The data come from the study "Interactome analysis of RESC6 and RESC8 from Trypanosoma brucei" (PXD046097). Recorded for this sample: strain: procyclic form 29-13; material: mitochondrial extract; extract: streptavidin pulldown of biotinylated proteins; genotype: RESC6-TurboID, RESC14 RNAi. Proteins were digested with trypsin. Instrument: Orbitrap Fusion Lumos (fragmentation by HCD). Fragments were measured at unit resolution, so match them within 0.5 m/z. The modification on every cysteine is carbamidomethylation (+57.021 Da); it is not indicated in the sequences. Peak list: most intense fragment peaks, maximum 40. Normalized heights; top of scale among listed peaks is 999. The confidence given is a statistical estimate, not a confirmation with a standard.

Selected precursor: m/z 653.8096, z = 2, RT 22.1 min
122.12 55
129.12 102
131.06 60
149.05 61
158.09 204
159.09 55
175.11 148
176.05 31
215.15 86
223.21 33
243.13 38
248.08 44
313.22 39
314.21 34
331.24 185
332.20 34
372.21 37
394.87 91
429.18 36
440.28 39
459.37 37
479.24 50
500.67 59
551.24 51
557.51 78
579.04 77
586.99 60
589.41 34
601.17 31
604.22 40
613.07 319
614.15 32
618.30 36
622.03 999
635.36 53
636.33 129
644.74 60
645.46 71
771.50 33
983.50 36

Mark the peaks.
175.11,y1 +R
331.24,y2 +R
394.87,y6^2
459.37,y7^2 +E
589.41,y9^2 +LM[+15.9949]
243.13,b2 +EL
158.09,y1-17
313.22,y2-18
429.18,y3-17
771.50,y6-17
372.21,b3-18
215.15,a2

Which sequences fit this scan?
ELM[+15.9949]ENEVDRR, secure, 99%

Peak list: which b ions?
b2.